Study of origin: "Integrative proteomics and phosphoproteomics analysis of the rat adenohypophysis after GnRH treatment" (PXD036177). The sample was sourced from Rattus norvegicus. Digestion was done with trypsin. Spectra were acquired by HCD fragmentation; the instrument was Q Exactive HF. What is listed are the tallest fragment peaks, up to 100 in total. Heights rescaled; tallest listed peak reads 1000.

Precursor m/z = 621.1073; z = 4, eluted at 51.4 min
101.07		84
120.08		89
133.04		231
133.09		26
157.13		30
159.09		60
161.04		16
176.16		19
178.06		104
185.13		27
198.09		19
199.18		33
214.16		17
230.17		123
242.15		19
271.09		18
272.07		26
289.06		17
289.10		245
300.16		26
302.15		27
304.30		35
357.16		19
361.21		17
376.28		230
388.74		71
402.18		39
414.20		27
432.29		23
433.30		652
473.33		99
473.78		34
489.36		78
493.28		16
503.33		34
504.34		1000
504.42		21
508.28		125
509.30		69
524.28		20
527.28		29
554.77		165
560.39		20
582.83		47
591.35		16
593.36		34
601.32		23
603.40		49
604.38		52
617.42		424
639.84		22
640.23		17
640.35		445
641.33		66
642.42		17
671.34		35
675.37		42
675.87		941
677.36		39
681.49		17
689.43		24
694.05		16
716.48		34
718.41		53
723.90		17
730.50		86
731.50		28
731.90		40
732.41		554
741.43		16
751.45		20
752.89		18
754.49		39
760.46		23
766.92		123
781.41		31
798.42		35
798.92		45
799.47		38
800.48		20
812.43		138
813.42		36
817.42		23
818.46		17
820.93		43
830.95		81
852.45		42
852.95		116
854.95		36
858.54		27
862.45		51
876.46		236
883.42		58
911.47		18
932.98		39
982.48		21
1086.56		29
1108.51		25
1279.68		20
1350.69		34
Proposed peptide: [TMT6plex]-TK[TMT6plex]EEAFDAIC[Carbamidomethyl]QLIAGK[TMT6plex]
Est. probability: 0.99
Modified residues: a TMT 6/10/11-plex tag on the N-terminus, a TMT 6/10/11-plex tag on K2, carbamidomethylation on C10 and a TMT 6/10/11-plex tag on K16; Formula: C102[13C]12H188N23[15N]3O32S; Error: +3.4 ppm; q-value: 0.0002; Neutral mass: 2480.400 Da; Order not shown by the fragments: T1-A5, F6-D7
Fragment assignments: 101.07 is imm Q | 120.08 is imm F | 133.04 is imm C(cam) | 157.13 is internal AI-CO | 185.13 is internal AI | 214.16 is internal QL-CO | 230.17 is whole tag | 242.15 is internal QL | 289.10 is internal C[Carbamidomethyl]Q | 300.16 is internal DAI | 376.28 is y1 | 402.18 is internal IC[Carbamidomethyl]Q | 433.30 is y2 | 504.34 is y3 | 509.30 is b5^2 | 617.42 is y4 | 640.35 is b7^2 | 675.87 is b8^2 | 723.90 is b9-NH3^2 | 730.50 is y5 | 732.41 is b9^2 | 812.43 is b10^2 | 876.46 is b11^2 | 1279.68 is b7